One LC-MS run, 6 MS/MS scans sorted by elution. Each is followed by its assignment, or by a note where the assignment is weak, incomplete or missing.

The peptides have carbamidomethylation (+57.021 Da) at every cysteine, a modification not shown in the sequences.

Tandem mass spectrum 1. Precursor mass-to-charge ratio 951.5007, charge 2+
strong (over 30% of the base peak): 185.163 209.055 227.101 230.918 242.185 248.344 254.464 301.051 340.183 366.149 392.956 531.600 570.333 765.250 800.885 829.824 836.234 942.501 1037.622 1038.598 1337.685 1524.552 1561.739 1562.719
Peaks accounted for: 570.333: y5, 1037.622: y10, 366.149: b3, 942.501: p-NH3²⁺
Best match: AM(ox)FVVGENPVASLPAQVR at M+1
Est. probability: 45%

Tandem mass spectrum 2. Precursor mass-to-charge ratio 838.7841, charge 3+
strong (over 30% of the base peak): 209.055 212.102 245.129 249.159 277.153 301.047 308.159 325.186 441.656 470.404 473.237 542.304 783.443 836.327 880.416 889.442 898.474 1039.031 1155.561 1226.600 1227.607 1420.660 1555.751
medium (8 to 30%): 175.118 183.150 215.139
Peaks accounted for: 175.118: y1, 542.304: y5, 783.443: y7, 898.474: y8, 1155.561: y10, 1226.600: y11, 212.102: b2, 325.186: b3, 308.159: b3-NH3, 1227.607: y11 13C
Best match: NPLIGLGSLATHLAEQDQLPQAAR at M+1
Est. probability: 90%

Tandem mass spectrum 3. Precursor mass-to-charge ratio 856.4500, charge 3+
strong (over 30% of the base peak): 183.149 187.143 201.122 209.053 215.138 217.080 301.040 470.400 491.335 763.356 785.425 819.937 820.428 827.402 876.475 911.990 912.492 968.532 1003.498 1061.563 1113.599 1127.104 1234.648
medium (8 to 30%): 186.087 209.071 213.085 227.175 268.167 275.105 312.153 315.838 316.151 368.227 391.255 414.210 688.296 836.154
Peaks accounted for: 819.937: y15²⁺, 876.475: y16²⁺, 911.990: y17²⁺, 968.532: y18²⁺, 1061.563: y19²⁺, 217.080: b2, 316.151: b3, 414.210: y4-H2O, 912.492: y17²⁺ 13C
Best match: TDVEWLALGNLLVERPDNVRGEA at M+1
Est. probability: 90%

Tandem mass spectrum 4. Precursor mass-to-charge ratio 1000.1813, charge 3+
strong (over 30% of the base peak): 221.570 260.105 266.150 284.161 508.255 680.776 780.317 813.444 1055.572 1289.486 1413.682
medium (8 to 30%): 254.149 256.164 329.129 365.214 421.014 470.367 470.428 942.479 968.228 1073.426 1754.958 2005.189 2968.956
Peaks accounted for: 813.444: y7, 942.479: y8, 1055.572: y9, 1754.958: y16, 260.105: b2, 1413.682: b13, 329.129: b3-H2O, 266.150: internal-PVS-H2O, 284.161: internal-PVS
Best match: MQSIITM(ox)LHDGGIPVSVFIEPDLNQVK at M+1
Est. probability: 60%

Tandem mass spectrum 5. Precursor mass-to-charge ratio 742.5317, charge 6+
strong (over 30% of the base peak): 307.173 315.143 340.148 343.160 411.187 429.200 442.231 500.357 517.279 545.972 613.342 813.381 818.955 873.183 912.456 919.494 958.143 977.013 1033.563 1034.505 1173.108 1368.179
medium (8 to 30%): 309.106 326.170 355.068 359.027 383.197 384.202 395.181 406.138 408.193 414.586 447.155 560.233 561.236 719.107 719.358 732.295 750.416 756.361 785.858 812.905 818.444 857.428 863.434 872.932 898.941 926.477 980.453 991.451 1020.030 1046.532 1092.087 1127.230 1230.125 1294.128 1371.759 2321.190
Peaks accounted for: 500.357: y4, 818.444: y13²⁺, 545.972: y13³⁺, 919.494: y15²⁺, 613.342: y15³⁺, 977.013: y16²⁺, 1033.563: y17²⁺, 1230.125: y20²⁺, 1294.128: y21²⁺, 429.200: b4, 560.233: b5, 756.361: b7, 340.148: b3-H2O, 411.187: b4-H2O, 384.202: internal-VHF, 408.193: internal-MYL, 442.231: internal-TPKD, 561.236: b5 13C
Best match: EIDAMPVWQMYLVHFQDYDLDTTHQICRTPKDLIVR at M+3
Est. probability: 75%
Could also be: EIDAMPVWQMYLVHFQ(deam)DYDLDTTHQICRTPKDLIVR at M+2 - 10%
The 1 Da shift has two readings: isotope or deamidation.

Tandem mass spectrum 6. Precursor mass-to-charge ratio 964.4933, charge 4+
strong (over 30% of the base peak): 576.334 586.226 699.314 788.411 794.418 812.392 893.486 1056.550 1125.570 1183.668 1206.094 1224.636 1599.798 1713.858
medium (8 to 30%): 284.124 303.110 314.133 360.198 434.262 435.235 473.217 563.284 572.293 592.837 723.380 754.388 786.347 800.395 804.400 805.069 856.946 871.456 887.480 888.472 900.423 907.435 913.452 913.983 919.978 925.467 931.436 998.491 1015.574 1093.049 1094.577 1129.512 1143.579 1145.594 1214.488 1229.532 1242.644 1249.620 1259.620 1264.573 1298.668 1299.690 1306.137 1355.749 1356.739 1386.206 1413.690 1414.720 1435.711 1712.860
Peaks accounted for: 434.262: y4, 576.334: y6, 788.411: y8, 887.480: y9, 1015.574: y10, 1183.668: y12, 1599.798: y15, 800.395: y15²⁺, 1712.860: y16, 856.946: y16²⁺, 1093.049: y21²⁺, 1206.094: y23²⁺, 804.400: y23³⁺, 1249.620: y24²⁺, 1306.137: y25²⁺, 723.380: b6, 794.418: b7, 893.486: b8, 1056.550: b9, 1143.579: b10, 572.293: b10²⁺, 1242.644: b11, 1355.749: b12, 435.235: y9-H2O²⁺, 1125.570: b10-H2O, 563.284: b10-H2O²⁺, 1224.636: b11-H2O, 284.124: internal-PEG, 303.110: internal-CAA, 314.133: internal-SPE, 586.226: internal-PEGCAA, 1713.858: y16 13C
Best match: VLMLEHAVYSVISPEGCAAILWDDPAKVPDAASSLK at M+2
Est. probability: 90%

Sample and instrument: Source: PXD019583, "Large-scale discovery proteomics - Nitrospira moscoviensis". Sample source (organism): Nitrospira moscoviensis. Sample conditions: run type: fraction series; strain: M-1; genome: NZ_CP011801.1; material: cells; medium: NOB mineral salts medium with nitrite; setting: membrane bioreactor, steady state; extract: soluble protein fraction, high pH reversed-phase fractionated; fraction: high pH fraction 7. The digestion used trypsin. Measurements were performed with Q Exactive as the instrument.